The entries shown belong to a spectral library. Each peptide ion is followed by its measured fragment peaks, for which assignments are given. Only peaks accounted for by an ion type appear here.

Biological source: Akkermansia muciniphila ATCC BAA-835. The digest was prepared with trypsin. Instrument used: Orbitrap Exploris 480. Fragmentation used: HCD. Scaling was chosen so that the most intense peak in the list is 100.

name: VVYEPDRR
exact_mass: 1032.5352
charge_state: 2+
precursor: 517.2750
mz_values: [102.055, 112.087, 136.076, 158.092, 171.149, 175.119, 199.144, 272.154, 331.220, 418.205, 491.243, 525.294, 526.273, 543.301, 817.393, 818.383, 835.411]
intensity_values: [21.5, 16.4, 27.1, 10.8, 57.2, 100.0, 30.5, 27.3, 47.2, 27.5, 10.5, 12.5, 21.8, 19.2, 13.0, 34.2, 19.1]
ion: ["immonium E", "immonium R-NH3", "immonium Y", "y1-NH3", "a2", "y1", "b2", "y4++", "y2", "y6++", "b4", "y4-H2O", "y4-NH3", "y4", "y6-H2O", "y6-NH3", "y6"]
Confidence: 0.98